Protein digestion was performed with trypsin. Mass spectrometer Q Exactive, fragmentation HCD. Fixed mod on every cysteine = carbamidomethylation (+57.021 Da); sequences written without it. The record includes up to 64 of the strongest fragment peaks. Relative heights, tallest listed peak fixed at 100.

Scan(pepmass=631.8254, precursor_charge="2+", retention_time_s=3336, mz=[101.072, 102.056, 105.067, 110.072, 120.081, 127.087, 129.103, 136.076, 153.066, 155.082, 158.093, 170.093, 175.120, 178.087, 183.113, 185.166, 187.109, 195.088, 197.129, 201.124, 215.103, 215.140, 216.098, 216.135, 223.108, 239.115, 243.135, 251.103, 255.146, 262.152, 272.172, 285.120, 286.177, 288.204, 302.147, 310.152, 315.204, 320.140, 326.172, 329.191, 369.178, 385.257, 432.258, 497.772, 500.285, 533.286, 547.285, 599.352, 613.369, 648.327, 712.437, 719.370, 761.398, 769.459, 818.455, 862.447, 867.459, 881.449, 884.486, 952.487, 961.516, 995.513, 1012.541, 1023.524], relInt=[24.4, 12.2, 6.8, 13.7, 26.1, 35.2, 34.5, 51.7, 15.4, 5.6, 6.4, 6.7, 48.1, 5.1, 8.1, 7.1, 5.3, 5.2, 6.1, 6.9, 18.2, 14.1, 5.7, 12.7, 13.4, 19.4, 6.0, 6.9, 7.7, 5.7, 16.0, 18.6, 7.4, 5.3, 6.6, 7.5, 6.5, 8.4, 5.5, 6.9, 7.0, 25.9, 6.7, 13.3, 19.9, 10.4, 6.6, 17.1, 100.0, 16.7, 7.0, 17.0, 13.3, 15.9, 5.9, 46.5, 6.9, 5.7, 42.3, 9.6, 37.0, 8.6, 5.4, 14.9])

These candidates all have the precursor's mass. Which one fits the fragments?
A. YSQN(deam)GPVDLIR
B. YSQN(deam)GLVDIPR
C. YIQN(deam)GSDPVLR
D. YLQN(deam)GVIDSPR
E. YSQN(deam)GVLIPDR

Option B, YSQN(deam)GLVDIPR. Ion types: b and y; matched: 7 for A, 10 for B, 3 for C, 2 for D and 8 for E.

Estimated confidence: 0.99
Marked peaks: 175.12 y1, 272.17 y2, 385.26 y3, 500.29 y4, 599.35 y5, 712.44 y6, 769.46 y7, 884.49 y8, 1012.54 y9, 251.10 b2, 158.09 y1-NH3, 255.15 y2-NH3, 867.46 y8-NH3, 995.51 y9-NH3, 497.77 y9-H2O²⁺, 223.11 a2, 326.17 internal DIP, 101.07 immonium Q, 136.08 immonium Y